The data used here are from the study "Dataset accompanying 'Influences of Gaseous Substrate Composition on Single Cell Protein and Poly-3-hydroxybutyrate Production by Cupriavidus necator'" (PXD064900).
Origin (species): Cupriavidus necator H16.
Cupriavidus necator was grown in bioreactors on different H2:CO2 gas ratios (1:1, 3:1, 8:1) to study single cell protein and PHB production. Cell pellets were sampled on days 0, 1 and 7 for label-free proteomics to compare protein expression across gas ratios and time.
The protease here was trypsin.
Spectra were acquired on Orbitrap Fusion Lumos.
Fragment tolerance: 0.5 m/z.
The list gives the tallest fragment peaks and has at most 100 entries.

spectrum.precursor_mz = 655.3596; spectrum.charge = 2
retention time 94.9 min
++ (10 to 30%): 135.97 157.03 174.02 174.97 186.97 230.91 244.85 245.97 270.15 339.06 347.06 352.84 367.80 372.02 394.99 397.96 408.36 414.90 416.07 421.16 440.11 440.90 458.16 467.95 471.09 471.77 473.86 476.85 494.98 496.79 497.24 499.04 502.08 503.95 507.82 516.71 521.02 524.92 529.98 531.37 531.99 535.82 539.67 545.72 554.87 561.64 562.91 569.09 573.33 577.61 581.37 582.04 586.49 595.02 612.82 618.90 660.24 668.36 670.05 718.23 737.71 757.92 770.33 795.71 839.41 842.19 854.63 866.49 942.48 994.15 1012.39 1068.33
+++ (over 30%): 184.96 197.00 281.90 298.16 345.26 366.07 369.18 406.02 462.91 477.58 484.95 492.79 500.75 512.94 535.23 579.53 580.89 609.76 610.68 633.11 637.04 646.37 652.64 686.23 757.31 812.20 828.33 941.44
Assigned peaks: 174.97 [y1], 345.26 [y3], 686.23 [y6], 757.31 [y7], 828.33 [y8], 941.44 [y9], 1012.39 [y10], 184.96 [b2], 298.16 [b3], 369.18 [b4], 535.23 [b6-H2O], 270.15 [a3], 157.03 [a2 or y1-H2O], 646.37 [prec-H2O²⁺], 942.48 [y9 13C]
Proposed peptide: SPLALAAPEDIGR
Estimated confidence: 99%
Monoisotopic mass: 1308.7038 Da | Matched intensity: 25% | Source protein: Metalloprotease PmbA (pmbA, Q0K887) | Precursor neutral mass: 1308.705 Da | Residues the ladder does not order: S1-P2, P8-D10, I11-G12